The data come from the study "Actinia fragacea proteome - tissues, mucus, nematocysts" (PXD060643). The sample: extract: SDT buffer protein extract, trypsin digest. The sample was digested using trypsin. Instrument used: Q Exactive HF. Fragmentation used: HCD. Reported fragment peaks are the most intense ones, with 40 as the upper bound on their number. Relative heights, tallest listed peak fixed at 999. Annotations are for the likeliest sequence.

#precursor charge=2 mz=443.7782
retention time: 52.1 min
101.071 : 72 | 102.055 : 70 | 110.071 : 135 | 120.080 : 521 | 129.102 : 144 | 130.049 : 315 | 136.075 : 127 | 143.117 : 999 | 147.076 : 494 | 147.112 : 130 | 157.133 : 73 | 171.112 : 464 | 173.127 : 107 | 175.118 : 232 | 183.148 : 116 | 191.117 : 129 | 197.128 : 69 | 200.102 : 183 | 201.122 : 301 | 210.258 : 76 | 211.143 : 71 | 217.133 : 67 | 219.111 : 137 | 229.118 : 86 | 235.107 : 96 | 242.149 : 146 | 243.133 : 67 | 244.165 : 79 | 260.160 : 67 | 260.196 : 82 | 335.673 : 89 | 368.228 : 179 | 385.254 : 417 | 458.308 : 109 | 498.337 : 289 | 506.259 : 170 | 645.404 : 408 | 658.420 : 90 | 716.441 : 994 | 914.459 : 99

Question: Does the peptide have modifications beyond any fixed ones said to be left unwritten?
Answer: Modifications to report: none.

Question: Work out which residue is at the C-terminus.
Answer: Residue: arginine (R).

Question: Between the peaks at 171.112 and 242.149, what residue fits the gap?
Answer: It works out to 71.037, which fits alanine (A) (residue mass 71.037).

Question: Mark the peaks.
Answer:
- 175.118: y1
- 385.254: y3
- 498.337: y4
- 645.404: y5
- 716.441: y6
- 171.112: b2
- 242.149: b3
- 368.228: y3-NH3
- 143.117: a2
- 183.148: int(IP-CO)
- 191.117: int(AF-CO)
- 211.143: int(IP)
- 219.111: int(AF)
- 120.080: Imm-F

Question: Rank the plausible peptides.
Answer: GIAFIPIR
How sure: 99%

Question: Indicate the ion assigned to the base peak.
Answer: The peak at m/z 143.117 belongs to a2, i.e. the first 2 residues (GI), charge 1+, minus CO.